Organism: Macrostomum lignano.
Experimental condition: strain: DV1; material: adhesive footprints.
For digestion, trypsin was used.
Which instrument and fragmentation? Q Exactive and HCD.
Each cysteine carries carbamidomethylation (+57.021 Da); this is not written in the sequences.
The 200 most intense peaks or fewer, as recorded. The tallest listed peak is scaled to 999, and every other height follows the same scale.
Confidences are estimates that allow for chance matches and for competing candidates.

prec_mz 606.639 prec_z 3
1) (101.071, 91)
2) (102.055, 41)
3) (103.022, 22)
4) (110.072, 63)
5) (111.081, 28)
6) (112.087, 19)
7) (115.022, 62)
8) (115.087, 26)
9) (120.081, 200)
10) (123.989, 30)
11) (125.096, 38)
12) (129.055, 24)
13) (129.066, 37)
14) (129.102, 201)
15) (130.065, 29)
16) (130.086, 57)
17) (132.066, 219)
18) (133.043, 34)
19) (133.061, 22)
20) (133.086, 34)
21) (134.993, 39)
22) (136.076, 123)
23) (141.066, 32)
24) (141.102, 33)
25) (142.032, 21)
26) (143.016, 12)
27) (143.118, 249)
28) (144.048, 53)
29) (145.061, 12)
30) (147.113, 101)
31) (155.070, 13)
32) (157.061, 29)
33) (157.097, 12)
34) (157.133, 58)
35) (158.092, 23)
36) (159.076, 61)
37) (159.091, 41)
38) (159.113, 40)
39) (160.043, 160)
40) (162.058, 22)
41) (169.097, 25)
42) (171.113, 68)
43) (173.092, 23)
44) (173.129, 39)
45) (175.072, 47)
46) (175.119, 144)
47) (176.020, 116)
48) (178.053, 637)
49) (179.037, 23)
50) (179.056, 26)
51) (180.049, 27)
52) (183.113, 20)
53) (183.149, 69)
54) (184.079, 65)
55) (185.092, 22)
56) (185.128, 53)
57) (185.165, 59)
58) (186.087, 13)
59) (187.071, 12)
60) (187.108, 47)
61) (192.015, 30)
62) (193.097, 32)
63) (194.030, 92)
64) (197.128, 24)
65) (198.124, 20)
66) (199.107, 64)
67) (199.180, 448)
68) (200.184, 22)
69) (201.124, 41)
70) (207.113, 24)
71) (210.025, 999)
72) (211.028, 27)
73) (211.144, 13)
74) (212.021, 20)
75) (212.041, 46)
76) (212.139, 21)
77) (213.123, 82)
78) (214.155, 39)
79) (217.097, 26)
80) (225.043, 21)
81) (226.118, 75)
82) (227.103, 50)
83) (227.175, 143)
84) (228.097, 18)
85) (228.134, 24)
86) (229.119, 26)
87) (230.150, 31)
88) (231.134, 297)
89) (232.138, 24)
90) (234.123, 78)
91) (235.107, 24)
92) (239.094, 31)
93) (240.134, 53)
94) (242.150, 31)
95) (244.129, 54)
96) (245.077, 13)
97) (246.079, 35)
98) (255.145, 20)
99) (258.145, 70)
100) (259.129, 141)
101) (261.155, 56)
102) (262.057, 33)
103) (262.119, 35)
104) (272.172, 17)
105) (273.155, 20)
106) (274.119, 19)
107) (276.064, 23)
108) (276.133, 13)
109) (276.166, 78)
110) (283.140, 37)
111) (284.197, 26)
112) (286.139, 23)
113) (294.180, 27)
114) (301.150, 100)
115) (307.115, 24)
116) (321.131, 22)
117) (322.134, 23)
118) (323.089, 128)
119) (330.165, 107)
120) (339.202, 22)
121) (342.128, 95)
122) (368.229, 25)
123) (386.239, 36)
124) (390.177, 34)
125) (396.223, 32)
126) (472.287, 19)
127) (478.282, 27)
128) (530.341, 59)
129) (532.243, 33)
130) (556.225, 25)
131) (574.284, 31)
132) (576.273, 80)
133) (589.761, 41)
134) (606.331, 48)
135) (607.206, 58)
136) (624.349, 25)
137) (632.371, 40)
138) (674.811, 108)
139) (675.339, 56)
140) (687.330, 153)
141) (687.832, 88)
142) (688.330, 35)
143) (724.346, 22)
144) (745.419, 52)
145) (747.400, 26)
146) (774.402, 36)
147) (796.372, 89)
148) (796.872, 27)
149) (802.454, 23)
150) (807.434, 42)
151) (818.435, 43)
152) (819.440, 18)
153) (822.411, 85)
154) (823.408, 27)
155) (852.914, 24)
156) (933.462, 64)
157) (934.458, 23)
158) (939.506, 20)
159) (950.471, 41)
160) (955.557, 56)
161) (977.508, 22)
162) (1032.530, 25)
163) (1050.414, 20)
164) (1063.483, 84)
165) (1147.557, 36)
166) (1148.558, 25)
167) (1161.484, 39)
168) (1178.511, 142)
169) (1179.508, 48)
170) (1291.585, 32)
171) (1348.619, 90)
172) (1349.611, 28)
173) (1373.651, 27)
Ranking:
1. ILGSVGIDCEEDRLNK (prob. 0.99)
Modified residues: only the fixed ones; Chemical formula: C75H128N22O28S; Cleavages seen: 11 of 15; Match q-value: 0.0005; Order taken from the database: C9-D12, R13-L14
Explained peaks: y1 (147.11), y2 (261.16), y4 (530.34), y8 (1063.48), y8++ (532.24), y9 (1178.51), y9++ (589.76), y10 (1291.59), y11 (1348.62), y11++ (674.81), y12++ (724.35), y14++ (796.37), y15++ (852.91), b2 (227.18), b3 (284.20), y1-H2O (129.10), y1-NH3 (130.09), y2-NH3 (244.13), y9-NH3 (1161.48), a2 (199.18), E immonium (102.06), R-NH3 immonium (112.09), C(cam) immonium (133.04), a2 isotope (200.18), y14++ isotope (796.87), y9 isotope (1179.51), y11 isotope (1349.61)